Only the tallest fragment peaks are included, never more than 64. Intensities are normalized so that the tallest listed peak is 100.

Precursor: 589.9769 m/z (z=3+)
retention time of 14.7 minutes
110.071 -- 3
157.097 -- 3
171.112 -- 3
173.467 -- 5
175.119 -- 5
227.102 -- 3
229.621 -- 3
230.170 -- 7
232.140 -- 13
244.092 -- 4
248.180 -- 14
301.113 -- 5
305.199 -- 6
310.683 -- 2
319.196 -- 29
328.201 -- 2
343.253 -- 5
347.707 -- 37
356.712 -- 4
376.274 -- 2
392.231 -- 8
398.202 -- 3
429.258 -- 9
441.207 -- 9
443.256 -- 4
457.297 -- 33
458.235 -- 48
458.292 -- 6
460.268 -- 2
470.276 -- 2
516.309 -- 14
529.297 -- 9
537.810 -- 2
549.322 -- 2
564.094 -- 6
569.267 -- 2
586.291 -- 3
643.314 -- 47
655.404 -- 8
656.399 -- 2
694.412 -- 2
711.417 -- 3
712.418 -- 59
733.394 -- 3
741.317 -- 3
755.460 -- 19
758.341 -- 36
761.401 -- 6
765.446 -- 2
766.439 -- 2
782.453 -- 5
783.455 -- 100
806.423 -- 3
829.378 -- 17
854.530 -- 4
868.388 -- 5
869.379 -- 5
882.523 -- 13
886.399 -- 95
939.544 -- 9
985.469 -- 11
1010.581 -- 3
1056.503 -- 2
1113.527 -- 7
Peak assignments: int. VG (157.097) | int. AV (171.112) | y1 (175.119) | int. PE (227.102) | y4²⁺ (229.621) | cleaved tag (230.170) | y2 (232.140) | int. GAD (244.092) | int. DGQ (301.113) | b1 (343.253) | y4-NH3 (441.207) | b2 (457.297) | y4 (458.235) | y5-NH3 (569.267) | y5 (586.291) | y6 (643.314) | b5-H2O (694.412) | b5 (712.418) | y7-NH3 (741.317) | a6 (755.460) | y7 (758.341) | b6-H2O (765.446) | b6 (783.455) | y8 (829.378) | a7 (854.530) | y9-H2O (868.388) | y9-NH3 (869.379) | b7 (882.523) | y9 (886.399) | b8 (939.544) | y10 (985.469) | b9 (1010.581) | y11 (1056.503) | y12 (1113.527)
Call: [+229.1629]-LNPTGAVGADGQPEGR
Confidence: high
Modifications: a TMT 6/10/11-plex tag on the N-terminus | Molecular formula: C71[13C]4H123N22[15N]O26 | Theoretical neutral mass: 1766.9114 Da | Error: -1.4 ppm | Protein's organism: Chaetomium thermophilum | Residues whose order the peaks leave open: P3-T4, P13-E14

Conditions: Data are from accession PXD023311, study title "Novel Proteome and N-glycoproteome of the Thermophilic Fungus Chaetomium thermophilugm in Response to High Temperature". Organism(s): Thermochaetoides thermophila. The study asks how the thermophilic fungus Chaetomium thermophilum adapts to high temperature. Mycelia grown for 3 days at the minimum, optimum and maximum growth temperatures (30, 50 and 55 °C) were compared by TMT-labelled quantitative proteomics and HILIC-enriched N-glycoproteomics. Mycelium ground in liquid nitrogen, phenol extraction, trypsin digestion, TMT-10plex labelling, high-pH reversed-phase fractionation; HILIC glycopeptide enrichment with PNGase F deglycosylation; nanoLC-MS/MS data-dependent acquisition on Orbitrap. Recorded for this sample: strain: CGMCC 3.17990; material: mycelium; medium: CCM medium; time: 3 days growth; temperature: 30, 50 and 55 °C mixed in one TMT set; fraction: 11. Digestion enzyme: trypsin. Instrument = Q Exactive Plus; fragmentation = HCD.